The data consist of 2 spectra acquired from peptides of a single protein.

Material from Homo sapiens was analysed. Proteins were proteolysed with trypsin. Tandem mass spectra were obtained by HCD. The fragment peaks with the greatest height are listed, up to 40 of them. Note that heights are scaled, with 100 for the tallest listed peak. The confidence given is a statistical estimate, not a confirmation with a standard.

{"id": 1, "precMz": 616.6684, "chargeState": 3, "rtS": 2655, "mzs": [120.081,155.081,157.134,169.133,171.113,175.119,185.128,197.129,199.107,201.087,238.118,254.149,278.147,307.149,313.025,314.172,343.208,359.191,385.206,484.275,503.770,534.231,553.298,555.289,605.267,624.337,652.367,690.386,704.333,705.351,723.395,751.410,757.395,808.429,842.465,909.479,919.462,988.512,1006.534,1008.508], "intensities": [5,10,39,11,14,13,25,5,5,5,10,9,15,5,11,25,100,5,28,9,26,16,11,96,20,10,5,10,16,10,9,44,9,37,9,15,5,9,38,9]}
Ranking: {"ALEAVASVTPTGPVPDPAR": "99%"}
Assignments: 155.08: int GP, 157.13: a2, 169.13: int PV-CO, 171.11: int AV, 175.12: y1, 185.13: b2, 197.13: int PV, 199.11: int TP, 201.09: int EA, 254.15: int GPV, 278.15: y5 2+, 314.17: b3, 343.21: y3, 359.19: int ASVT, 385.21: b4, 484.28: b5, 503.77: y10 2+, 555.29: y5, 624.34: b7-H2O, 723.40: b8-H2O, 751.41: y7, 808.43: y8, 842.47: b9, 909.48: y9, 988.51: y10-H2O, 1006.53: y10

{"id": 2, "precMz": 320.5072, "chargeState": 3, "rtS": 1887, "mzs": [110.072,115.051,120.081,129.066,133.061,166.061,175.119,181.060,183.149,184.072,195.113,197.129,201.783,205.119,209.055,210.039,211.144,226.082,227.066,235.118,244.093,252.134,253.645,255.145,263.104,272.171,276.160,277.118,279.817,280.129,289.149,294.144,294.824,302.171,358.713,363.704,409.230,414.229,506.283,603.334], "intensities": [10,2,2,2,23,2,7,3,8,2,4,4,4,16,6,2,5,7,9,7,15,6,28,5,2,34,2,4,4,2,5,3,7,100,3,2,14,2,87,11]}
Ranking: {"DQLPPHPR": "99%"}
Assignments: 110.07: H immonium, 175.12: y1, 183.15: int LP-CO, 195.11: int PP, 201.78: y5 3+, 205.12: y3 2+, 211.14: int LP, 226.08: b2-H2O, 227.07: b2-NH3, 235.12: int PH, 244.09: b2, 253.65: y4 2+, 255.15: y2-NH3, 272.17: y2, 302.17: y5 2+, 358.71: y6 2+, 409.23: y3, 414.23: y7-NH3 2+, 506.28: y4, 603.33: y5

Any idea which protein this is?
GAS2-like protein 1 (GAS2L1, Q99501).

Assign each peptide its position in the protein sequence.
DQLPPHPR (340-347), ALEAVASVTPTGPVPDPAR (531-549).

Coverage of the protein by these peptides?
4% (27 of 681 residues).